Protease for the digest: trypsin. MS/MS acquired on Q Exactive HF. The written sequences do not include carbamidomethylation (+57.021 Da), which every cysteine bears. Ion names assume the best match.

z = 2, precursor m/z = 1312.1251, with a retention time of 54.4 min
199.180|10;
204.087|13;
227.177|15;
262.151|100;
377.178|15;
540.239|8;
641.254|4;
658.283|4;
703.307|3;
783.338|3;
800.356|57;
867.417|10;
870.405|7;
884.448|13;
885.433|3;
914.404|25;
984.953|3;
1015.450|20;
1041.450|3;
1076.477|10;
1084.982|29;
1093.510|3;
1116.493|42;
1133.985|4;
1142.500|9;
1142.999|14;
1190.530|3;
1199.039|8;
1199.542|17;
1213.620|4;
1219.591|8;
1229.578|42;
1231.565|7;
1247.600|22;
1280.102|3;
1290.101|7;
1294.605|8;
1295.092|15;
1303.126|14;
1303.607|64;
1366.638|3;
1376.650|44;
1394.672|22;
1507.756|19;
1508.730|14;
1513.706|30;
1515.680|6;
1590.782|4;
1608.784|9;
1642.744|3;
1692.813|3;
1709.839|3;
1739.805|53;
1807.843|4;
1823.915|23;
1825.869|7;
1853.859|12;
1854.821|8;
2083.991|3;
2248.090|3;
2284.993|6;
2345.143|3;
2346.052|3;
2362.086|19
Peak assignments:
mz,ion
262.15,y2
1303.61,precursor-NH3^2
800.36,y6
1739.81,y14
1376.65,y11
1229.58,y10
1116.49,y9
1513.71,y12
1084.98,y18^2
914.40,y7
1823.92,b16
1394.67,b12
1247.60,b11
1015.45,y8
2362.09,b20
1507.76,b13
1199.54,y20^2 iso1
227.18,b2
377.18,y3
1143.00,y19^2 iso1
1303.13,precursor-H2O^2
884.45,b8
1853.86,y15
199.18,a2
867.42,b8-NH3
1076.48,y18-NH3^2
1142.50,y19^2
1608.78,b14
540.24,y4
1199.04,y20^2
870.41,y14^2
1590.78,b14-H2O
1133.99,y19-NH3^2
1709.84,b15
1642.74,y13
783.34,y6-NH3
2083.99,b18
1190.53,y20-NH3^2
1093.51,b10-NH3
703.31,y5
1692.81,b15-NH3
Possible peptides:
1) IIIDSNNNPEHFLTTNPYYDSR (confidence 0.99)
Modifications: none
Error: +0.2 ppm
Share of listed intensity explained: 85%
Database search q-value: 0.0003